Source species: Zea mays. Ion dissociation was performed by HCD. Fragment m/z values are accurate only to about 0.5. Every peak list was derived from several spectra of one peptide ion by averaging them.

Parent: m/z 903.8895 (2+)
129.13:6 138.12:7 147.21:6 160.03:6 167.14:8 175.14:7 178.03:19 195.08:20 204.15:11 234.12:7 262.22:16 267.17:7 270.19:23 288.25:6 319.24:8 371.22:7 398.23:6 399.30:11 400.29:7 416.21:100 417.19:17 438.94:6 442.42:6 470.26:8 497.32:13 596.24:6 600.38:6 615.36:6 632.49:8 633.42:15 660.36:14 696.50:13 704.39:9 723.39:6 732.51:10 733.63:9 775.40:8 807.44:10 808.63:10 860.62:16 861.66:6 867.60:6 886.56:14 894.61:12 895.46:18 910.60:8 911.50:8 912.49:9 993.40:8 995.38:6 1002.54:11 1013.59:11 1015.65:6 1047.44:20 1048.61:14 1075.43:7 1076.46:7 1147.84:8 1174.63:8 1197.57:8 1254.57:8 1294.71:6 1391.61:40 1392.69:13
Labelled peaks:
y1 +K: 147.21
y2 +D: 262.22
y3 +G: 319.24
y4 +P: 416.21
y6 +ED: 660.36
y7 +D: 775.40
y8 +H: 912.49
y9 +Y: 1075.43
y10 +V: 1174.63
b2 +HG: 195.08
b4 +GF: 399.30
b5 +A: 470.26
b6 +Y: 633.42
b7 +V: 732.51
b12: 1391.61
y1-H2O: 129.13
y4-H2O: 398.23
b3-H2O: 234.12
b6-H2O: 615.36
a2: 167.14
a4: 371.22
a5: 442.42
a7: 704.39
a8: 867.60
y4+i: 417.19
b12+i: 1392.69
Best candidate: HGGFAYVYHDEDPGDK, probability 0.99
Mods: none; Monoisotopic mass: 1805.7645 Da; Explained intensity: 50%; Cleavages seen: 12 of 15; Order not fixed by the main ion series: H1-G2, G3-F4, E11-D12